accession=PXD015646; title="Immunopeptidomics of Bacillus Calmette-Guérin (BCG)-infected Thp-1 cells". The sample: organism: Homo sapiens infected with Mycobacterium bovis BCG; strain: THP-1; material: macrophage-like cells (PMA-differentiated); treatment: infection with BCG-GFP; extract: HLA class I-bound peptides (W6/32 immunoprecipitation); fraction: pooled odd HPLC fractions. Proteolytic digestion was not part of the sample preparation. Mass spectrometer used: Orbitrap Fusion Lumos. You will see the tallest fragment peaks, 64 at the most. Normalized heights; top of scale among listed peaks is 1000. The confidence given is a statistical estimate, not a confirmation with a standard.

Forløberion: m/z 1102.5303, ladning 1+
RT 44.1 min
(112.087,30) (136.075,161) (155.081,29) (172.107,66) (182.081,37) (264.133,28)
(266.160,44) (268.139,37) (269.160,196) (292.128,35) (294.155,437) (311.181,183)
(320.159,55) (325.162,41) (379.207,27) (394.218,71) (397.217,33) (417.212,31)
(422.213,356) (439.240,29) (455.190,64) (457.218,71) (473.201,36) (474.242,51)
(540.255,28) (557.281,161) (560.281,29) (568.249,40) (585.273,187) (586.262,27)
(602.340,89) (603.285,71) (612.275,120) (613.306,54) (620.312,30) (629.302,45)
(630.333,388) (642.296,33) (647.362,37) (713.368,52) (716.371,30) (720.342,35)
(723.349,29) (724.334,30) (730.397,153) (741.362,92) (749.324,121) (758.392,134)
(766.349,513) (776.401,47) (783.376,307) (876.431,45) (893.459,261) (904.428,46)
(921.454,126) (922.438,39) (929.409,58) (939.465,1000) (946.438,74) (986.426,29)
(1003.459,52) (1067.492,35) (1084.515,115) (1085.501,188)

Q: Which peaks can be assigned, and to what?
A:
| m/z | ion |
|---|---|
| 182.081 | y1 |
| 473.201 | y3 |
| 629.302 | y4 |
| 783.376 | y6 |
| 946.438 | y7 |
| 1003.459 | y8 |
| 320.159 | b3 |
| 417.212 | b4 |
| 630.333 | b6 |
| 758.392 | b7 |
| 921.454 | b8 |
| 455.190 | y3-H2O |
| 612.275 | y4-NH3 |
| 766.349 | y6-NH3 |
| 929.409 | y7-NH3 |
| 986.426 | y8-NH3 |
| 613.306 | b6-NH3 |
| 741.362 | b7-NH3 |
| 904.428 | b8-NH3 |
| 602.340 | a6 |
| 730.397 | a7 |
| 893.459 | a8 |
| 1084.515 | p-H2O |
| 1085.501 | p-NH3 |
| 311.181 | internal PGR |
| 439.240 | internal PGRQ |
| 474.242 | internal YPGR |
| 112.087 | imm R-NH3 |
| 136.075 | imm Y |

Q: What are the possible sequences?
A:
  VGYPGRQYY - 99%

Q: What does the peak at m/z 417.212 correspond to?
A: Peak at m/z 417.212, assigned b4: the first 4 residues (VGYP), charge 1+.

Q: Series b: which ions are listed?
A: b3, b4, b6, b7 and b8.